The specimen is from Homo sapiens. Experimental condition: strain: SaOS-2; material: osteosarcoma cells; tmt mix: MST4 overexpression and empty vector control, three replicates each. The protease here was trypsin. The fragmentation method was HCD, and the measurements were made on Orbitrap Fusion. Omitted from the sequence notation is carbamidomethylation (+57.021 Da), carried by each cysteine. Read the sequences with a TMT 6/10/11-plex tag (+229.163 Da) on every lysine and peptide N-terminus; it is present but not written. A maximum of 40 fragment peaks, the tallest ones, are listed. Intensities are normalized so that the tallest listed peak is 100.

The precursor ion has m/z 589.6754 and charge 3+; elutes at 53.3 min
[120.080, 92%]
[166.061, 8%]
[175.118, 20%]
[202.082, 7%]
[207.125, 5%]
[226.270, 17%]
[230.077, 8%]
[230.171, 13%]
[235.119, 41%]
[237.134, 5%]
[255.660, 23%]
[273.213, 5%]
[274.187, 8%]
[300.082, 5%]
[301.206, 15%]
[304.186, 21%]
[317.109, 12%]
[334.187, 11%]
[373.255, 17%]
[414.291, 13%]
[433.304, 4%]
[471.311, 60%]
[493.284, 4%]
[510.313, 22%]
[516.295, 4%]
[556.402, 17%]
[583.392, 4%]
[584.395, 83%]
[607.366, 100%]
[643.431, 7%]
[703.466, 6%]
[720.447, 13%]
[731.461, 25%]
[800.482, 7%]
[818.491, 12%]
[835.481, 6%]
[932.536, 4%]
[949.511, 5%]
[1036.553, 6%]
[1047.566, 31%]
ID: ALGLFSNDIPHVVR
Confidence: 99%
Modifications: only the fixed ones
Molecular formula: C78[13C]4H132N21[15N]O21
Precursor error: +0.1 ppm
Intensity explained: 94%
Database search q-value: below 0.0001
From protein: WD repeat-containing protein 36 (WDR36, Q8NI36)
Location: 19-32
Taxon: Homo sapiens
Neutral mass: 1766.004 Da
Order not fixed by the main ion series: none
Marked peaks: y1+ 175.118, y2+ 274.187, y3+ 373.255, y4+ 510.313, y4++ 255.660, y5+ 607.366, y5++ 304.186, y6+ 720.447, y7+ 835.481, y8+ 949.511, y9+ 1036.553, b1+ 301.206, b2+ 414.291, b3+ 471.311, b4+ 584.395, b5+ 731.461, b6+ 818.491, b7+ 932.536, b8+ 1047.566, y4-NH3+ 493.284, b6-H2O+ 800.482, a1+ 273.213, a4+ 556.402, a5+ 703.466, int SN 202.082, int PH-CO 207.125, int ND 230.077, int PH 235.119, int HV 237.134, int SND 317.109, int PHV 334.187, imm(F) 120.080, intact tag 230.171